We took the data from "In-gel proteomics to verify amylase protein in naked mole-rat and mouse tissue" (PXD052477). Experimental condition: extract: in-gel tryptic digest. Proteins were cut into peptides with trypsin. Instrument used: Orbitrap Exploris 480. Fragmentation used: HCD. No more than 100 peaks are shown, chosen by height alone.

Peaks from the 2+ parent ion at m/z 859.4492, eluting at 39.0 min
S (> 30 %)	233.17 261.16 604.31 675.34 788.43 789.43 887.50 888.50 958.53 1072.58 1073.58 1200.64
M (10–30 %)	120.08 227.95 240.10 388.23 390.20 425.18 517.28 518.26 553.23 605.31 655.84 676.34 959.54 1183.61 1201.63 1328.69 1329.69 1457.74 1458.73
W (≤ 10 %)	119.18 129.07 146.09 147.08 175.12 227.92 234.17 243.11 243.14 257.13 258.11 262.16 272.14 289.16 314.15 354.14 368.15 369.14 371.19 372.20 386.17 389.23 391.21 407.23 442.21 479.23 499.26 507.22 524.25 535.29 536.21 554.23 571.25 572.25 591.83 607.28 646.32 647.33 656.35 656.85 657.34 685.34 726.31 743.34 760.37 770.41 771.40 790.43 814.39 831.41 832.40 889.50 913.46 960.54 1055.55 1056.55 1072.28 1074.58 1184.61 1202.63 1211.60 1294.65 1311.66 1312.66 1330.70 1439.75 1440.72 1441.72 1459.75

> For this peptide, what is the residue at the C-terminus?
R, that is, arginine.

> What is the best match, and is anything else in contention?
FLEQQNAVLASEVNR (99%)

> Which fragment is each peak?
120.08  Imm-F
175.12  y(1)+
233.17  a(2)+
234.17  a(2)+ M+1
240.10  internal EQ-H2O
243.11  internal QN
243.14  internal LE
257.13  internal QQ
258.11  internal EQ
261.16  b(2)+
262.16  b(2)+ M+1
272.14  y(2)-NH3+
289.16  y(2)+
314.15  internal QNA
371.19  internal LEQ
386.17  internal EQQ
388.23  y(3)+
390.20  b(3)+
391.21  b(3)+ M+1
442.21  internal QQNA
499.26  internal LEQQ
517.28  y(4)+
518.26  b(4)+
604.31  y(5)+
605.31  y(5)+ M+1
646.32  b(5)+
647.33  b(5)+ M+1
655.84  y(12)-H2O++
675.34  y(6)+
676.34  y(6)+ M+1
743.34  b(6)-NH3+
760.37  b(6)+
770.41  y(7)-H2O+
771.40  y(7)-NH3+
788.43  y(7)+
789.43  y(7)+ M+1
790.43  y(7)+ M+2
831.41  b(7)+
832.40  b(7)+ M+1
887.50  y(8)+
888.50  y(8)+ M+1
889.50  y(8)+ M+2
958.53  y(9)+
959.54  y(9)+ M+1
960.54  y(9)+ M+2
1055.55  y(10)-NH3+
1056.55  y(10)-NH3+ M+1
1072.58  y(10)+
1073.58  y(10)+ M+1
1074.58  y(10)+ M+2
1183.61  b(11)-H2O+
1184.61  b(11)-H2O+ M+1
1200.64  y(11)+
1201.63  y(11)+ M+1
1311.66  y(12)-NH3+
1312.66  y(12)-NH3+ M+1
1328.69  y(12)+
1329.69  y(12)+ M+1
1330.70  y(12)+ M+2
1440.72  y(13)-NH3+
1441.72  y(13)-NH3+ M+1
1457.74  y(13)+

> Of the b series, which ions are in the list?
b2, b3, b4, b5, b6 and b7.

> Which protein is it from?
Desmin (Des, A0AAX6Q466, Heterocephalus glaber), residues 127 to 141 (shared; other genes: 1).

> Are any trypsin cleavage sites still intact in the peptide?
There are none.